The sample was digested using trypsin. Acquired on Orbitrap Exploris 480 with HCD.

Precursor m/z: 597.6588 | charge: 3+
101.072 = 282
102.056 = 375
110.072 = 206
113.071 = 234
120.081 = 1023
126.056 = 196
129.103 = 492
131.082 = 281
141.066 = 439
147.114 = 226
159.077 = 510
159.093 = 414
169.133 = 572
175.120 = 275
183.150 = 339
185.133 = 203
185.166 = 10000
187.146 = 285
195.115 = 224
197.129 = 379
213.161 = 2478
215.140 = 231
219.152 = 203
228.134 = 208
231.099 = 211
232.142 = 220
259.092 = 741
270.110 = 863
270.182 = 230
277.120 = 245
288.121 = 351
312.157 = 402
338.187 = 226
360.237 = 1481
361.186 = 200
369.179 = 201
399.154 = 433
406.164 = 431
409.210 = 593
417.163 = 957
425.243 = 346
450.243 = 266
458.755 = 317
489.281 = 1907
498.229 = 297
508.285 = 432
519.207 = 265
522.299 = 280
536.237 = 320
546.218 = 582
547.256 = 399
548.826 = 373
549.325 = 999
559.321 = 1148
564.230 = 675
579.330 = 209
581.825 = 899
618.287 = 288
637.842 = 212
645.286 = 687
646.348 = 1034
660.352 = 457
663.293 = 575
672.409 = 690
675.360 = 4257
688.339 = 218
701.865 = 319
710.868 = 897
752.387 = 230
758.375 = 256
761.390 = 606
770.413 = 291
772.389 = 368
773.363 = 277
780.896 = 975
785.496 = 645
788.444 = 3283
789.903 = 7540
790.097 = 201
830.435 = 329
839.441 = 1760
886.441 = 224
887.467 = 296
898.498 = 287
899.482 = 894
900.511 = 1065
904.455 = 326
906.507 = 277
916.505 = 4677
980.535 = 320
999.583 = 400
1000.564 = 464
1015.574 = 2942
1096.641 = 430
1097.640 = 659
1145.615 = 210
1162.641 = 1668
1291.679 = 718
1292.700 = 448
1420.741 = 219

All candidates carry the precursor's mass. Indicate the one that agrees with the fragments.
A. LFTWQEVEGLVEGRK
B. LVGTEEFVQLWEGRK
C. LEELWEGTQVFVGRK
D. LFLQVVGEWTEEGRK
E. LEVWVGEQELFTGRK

B fits best.

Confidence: confident, 99%
Annotated peaks: {"185.166": "a2", "789.903": "y13^2", "916.505": "y7", "675.360": "y5", "788.444": "y6", "1015.574": "y8", "213.161": "b2", "489.281": "y4", "839.441": "y14^2", "1162.641": "y9", "360.237": "y3", "646.348": "y10^2", "120.081": "imm. F", "780.896": "y13-H2O^2", "417.163": "internal GTEE", "581.825": "y9^2", "710.868": "y11^2", "899.482": "y7-NH3", "270.110": "internal GTE-H2O", "259.092": "internal EE", "1291.679": "y10", "761.390": "y12^2", "159.077": "internal GT", "129.103": "y1-H2O", "141.066": "internal GT-H2O", "508.285": "y8^2", "406.164": "internal EEF", "159.093": "imm. W", "102.056": "imm. E", "288.121": "internal GTE", "830.435": "y14-H2O^2", "701.865": "y11-H2O^2", "458.755": "y7^2", "898.498": "y7-H2O", "101.072": "imm. Q", "131.082": "internal GT-CO", "450.243": "y7-NH3^2", "758.375": "b7-H2O", "277.120": "internal EF", "752.387": "y12-H2O^2", "270.182": "b3", "338.187": "y5^2", "147.114": "y1", "1420.741": "y11", "231.099": "internal TE", "1145.615": "y9-NH3", "228.134": "internal VQ"}